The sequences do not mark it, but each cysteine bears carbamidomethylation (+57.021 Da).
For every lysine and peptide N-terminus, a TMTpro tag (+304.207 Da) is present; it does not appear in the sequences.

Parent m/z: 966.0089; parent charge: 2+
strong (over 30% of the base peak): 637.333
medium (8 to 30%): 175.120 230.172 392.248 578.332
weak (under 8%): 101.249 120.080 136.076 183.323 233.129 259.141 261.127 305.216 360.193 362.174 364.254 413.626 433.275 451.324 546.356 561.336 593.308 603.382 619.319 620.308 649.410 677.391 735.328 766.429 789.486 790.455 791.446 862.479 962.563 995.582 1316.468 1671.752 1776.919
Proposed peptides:
- SWVNAVAFDPYTTR: 0.99
PTMs: only the fixed ones
Calculated mass: 1929.9910 Da
Mass error: +6.4 ppm
Bond coverage: 7 of 13
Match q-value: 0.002
Protein match: Dystrophia myotonica WD repeat-containing protein (Dmwd, Q08274)
Residues whose order the peaks leave open: V6-D9, P10-T13
Fragment matches: y5 = 637.333 | y1 = 175.120 | b1 = 392.248 | b2 = 578.332 | intact tag = 305.216 | PY internal = 261.127 | b4 = 791.446 | b5 = 862.479 | b3 = 677.391 | y5-NH3 = 620.308 | PY-CO internal = 233.129 | PYT internal = 362.174 | a3 = 649.410 | a1 = 364.254 | y3-NH3 = 360.193 | Imm-Y = 136.076 | y6-NH3 = 735.328 | y5-H2O = 619.319 | y2-NH3 = 259.141 | Imm-F = 120.080

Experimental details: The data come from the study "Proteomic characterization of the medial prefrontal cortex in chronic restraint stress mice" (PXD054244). Organism: Mus musculus. Recorded for this sample: material: medial prefrontal cortex. The proteins underwent trypsin digestion. The data come from Orbitrap Fusion Lumos.